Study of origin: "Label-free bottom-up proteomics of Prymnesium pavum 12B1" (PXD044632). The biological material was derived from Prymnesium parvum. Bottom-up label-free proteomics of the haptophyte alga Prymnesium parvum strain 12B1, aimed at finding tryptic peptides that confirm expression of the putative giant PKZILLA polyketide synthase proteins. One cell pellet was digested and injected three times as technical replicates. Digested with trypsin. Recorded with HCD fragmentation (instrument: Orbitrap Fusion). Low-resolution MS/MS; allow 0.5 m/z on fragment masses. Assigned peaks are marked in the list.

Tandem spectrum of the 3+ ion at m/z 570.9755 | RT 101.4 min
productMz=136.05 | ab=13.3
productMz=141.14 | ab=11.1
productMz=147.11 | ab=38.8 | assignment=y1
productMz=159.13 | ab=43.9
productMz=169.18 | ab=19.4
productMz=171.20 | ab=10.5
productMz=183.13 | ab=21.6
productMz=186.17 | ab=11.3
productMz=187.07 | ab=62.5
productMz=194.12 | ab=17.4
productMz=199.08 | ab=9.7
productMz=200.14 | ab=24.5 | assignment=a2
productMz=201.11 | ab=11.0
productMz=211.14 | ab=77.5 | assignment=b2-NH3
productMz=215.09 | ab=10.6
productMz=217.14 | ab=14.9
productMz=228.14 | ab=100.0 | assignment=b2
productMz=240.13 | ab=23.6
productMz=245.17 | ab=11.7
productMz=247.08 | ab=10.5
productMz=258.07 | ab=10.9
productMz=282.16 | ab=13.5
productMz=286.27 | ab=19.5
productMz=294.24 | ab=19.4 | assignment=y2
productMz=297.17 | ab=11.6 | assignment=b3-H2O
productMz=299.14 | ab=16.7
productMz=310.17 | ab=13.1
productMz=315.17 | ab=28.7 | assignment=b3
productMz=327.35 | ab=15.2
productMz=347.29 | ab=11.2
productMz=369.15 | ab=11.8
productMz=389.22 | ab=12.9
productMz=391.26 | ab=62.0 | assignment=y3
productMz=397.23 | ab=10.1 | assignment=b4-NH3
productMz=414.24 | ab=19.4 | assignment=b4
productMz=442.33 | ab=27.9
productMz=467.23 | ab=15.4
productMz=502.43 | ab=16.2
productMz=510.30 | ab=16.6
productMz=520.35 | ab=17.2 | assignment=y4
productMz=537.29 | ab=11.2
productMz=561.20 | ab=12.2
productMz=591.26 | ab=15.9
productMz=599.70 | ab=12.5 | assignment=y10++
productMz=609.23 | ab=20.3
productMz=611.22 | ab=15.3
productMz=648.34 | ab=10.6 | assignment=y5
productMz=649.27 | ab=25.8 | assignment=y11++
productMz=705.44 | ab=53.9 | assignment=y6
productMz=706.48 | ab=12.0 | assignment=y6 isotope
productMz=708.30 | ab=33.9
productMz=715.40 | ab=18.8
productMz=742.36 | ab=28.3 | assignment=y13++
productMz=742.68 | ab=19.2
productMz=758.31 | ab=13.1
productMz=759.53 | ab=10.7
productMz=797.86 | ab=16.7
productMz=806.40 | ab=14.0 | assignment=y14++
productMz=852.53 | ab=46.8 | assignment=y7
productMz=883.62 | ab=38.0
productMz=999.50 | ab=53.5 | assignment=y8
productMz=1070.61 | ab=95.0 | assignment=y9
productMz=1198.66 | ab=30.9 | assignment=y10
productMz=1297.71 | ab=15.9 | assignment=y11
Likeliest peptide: VQSVVQAFFGKEPFK
Confidence: high, 99%
Formula: C82H123N19O21 | Precursor mass error: -5.5 ppm | Intensity explained: 53% | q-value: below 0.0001 | Order not fixed by the main ion series: none